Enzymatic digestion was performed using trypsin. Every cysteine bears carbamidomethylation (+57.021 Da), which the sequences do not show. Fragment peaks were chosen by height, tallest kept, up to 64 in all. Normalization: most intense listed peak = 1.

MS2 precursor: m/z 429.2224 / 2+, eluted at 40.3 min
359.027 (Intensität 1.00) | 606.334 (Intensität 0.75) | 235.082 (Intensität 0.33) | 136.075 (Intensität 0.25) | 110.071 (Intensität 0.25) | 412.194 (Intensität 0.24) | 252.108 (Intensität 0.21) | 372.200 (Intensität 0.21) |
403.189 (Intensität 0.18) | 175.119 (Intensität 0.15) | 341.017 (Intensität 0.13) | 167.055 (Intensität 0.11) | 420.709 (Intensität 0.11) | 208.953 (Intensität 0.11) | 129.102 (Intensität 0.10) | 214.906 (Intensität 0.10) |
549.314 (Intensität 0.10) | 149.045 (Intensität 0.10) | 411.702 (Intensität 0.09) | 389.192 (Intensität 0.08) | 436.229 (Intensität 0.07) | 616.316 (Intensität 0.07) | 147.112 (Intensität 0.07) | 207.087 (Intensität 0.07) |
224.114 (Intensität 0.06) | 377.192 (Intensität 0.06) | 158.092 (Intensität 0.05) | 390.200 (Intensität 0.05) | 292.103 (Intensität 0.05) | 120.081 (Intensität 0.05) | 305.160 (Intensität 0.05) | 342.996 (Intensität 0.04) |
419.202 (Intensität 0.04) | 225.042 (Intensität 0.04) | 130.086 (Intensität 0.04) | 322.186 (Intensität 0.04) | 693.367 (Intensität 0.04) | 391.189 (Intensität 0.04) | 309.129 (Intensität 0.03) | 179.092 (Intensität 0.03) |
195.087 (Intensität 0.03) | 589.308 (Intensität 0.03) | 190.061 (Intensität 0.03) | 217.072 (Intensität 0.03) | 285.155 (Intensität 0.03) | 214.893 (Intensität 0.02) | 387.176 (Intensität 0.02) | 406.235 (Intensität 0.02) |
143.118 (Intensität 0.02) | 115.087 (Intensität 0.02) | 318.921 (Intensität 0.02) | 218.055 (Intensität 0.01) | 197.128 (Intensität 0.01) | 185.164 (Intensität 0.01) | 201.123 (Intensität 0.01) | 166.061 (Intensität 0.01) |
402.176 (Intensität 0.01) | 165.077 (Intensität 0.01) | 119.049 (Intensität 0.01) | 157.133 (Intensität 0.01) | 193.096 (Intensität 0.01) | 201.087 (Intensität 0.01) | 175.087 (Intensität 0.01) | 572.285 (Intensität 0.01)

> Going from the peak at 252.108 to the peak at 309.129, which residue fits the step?
Between the peaks lies a gap of 57.021, matching glycine (G), for which the residue mass is 57.021.

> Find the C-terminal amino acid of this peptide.
That is arginine (R).

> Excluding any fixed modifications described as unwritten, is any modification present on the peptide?
No.

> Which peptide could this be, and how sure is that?
NHGINFR
Posterior probability: 0.99

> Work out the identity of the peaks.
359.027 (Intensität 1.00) [?] | 606.334 (Intensität 0.75) [y5] | 235.082 (Intensität 0.33) [b2-NH3] | 136.075 (Intensität 0.25) [?] | 110.071 (Intensität 0.25) [H immonium] | 412.194 (Intensität 0.24) [?] | 252.108 (Intensität 0.21) [b2] | 372.200 (Intensität 0.21) [y6(2+)] |
403.189 (Intensität 0.18) [?] | 175.119 (Intensität 0.15) [y1] | 341.017 (Intensität 0.13) [?] | 167.055 (Intensität 0.11) [?] | 420.709 (Intensität 0.11) [prec-NH3(2+)] | 208.953 (Intensität 0.11) [?] | 129.102 (Intensität 0.10) [?] | 214.906 (Intensität 0.10) [?] |
549.314 (Intensität 0.10) [y4] | 149.045 (Intensität 0.10) [?] | 411.702 (Intensität 0.09) [?] | 389.192 (Intensität 0.08) [?] | 436.229 (Intensität 0.07) [y3] | 616.316 (Intensität 0.07) [?] | 147.112 (Intensität 0.07) [?] | 207.087 (Intensität 0.07) [?] |
224.114 (Intensität 0.06) [a2] | 377.192 (Intensität 0.06) [?] | 158.092 (Intensität 0.05) [y1-NH3] | 390.200 (Intensität 0.05) [?] | 292.103 (Intensität 0.05) [b3-NH3] | 120.081 (Intensität 0.05) [F immonium] | 305.160 (Intensität 0.05) [y2-NH3] | 342.996 (Intensität 0.04) [?] |
419.202 (Intensität 0.04) [y3-NH3] | 225.042 (Intensität 0.04) [?] | 130.086 (Intensität 0.04) [?] | 322.186 (Intensität 0.04) [y2] | 693.367 (Intensität 0.04) [?] | 391.189 (Intensität 0.04) [?] | 309.129 (Intensität 0.03) [b3] | 179.092 (Intensität 0.03) [?] |
195.087 (Intensität 0.03) [internal HG] | 589.308 (Intensität 0.03) [y5-NH3] | 190.061 (Intensität 0.03) [?] | 217.072 (Intensität 0.03) [?] | 285.155 (Intensität 0.03) [internal GIN] | 214.893 (Intensität 0.02) [?] | 387.176 (Intensität 0.02) [?] | 406.235 (Intensität 0.02) [?] |
143.118 (Intensität 0.02) [?] | 115.087 (Intensität 0.02) [?] | 318.921 (Intensität 0.02) [?] | 218.055 (Intensität 0.01) [?] | 197.128 (Intensität 0.01) [?] | 185.164 (Intensität 0.01) [?] | 201.123 (Intensität 0.01) [?] | 166.061 (Intensität 0.01) [?] |
402.176 (Intensität 0.01) [?] | 165.077 (Intensität 0.01) [?] | 119.049 (Intensität 0.01) [?] | 157.133 (Intensität 0.01) [?] | 193.096 (Intensität 0.01) [?] | 201.087 (Intensität 0.01) [?] | 175.087 (Intensität 0.01) [?] | 572.285 (Intensität 0.01) [?]

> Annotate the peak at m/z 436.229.
m/z 436.229 is assigned as y3, that is, the last 3 residues (NFR), charge 1+.

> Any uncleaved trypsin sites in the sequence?
No missed sites.

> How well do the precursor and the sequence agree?
Using the theoretical m/z of 429.2225, one obtains an error of -0.2 ppm.